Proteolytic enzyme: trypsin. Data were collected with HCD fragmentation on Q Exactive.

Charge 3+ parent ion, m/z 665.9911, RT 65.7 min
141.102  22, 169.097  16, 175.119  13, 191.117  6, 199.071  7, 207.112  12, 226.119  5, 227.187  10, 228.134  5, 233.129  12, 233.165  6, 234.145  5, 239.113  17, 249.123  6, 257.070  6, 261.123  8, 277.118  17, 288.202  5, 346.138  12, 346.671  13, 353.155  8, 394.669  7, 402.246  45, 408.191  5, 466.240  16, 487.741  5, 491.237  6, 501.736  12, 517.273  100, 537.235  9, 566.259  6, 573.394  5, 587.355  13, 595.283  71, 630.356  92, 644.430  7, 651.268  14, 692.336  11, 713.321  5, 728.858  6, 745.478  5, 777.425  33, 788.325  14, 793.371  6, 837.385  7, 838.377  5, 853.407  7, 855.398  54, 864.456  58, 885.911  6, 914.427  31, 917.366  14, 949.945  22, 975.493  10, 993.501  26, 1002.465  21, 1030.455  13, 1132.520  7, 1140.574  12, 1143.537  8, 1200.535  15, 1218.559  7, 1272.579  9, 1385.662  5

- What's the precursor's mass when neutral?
  First m/z − 1.00728, then × 3: 1994.951 Da.

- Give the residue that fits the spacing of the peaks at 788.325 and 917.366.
  The difference is 129.041, which corresponds to glutamate (E), residue mass 129.043.

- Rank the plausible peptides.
  PAGGGAEALELLEHC(+57.02)GVC(+57.02)R (fairly high)

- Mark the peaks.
  141.102 a2
169.097 b2
175.119 y1
226.119 b3
394.669 y6++
491.237 y4
651.268 y5
728.858 y12++
788.325 y6
793.371 y13++
853.407 b10
885.911 y16++
914.427 y17++
917.366 y7
949.945 y18++
1030.455 y8
1143.537 y9
1272.579 y10
1385.662 y11

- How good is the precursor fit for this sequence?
  A theoretical m/z of 665.9840 puts the error at +10.6 ppm.

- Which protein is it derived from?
  Transcription intermediary factor 1-beta (TRIM28, Q13263), residues 51 to 69.

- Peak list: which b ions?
  b2, b3 and b10.

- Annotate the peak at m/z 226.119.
  The peak at m/z 226.119 is b3: the first 3 residues (PAG), charge 1+.